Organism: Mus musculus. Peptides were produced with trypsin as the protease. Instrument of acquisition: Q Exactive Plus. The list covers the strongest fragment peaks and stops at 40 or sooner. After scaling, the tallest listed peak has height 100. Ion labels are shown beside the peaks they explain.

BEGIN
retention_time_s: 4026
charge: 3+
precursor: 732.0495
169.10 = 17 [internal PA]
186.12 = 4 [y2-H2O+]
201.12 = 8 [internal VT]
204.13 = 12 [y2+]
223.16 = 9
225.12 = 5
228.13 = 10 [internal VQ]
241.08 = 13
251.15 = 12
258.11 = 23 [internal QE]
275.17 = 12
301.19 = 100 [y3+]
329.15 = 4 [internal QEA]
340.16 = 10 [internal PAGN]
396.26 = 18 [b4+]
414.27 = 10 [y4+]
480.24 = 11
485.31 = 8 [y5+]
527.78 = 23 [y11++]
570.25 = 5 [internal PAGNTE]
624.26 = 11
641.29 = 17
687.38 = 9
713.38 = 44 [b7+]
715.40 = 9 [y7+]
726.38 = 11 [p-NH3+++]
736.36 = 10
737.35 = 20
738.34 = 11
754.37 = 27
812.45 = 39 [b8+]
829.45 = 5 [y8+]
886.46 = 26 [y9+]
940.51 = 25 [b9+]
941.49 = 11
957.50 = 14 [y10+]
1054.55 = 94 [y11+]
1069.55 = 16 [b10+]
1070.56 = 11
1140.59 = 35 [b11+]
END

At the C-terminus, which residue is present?
K, that is, lysine.

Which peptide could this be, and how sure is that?
1) KPAVTSEVQEAPAGNTEALPGK - 0.99

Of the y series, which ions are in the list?
y2, y3, y4, y5, y7, y8, y9, y10 and y11.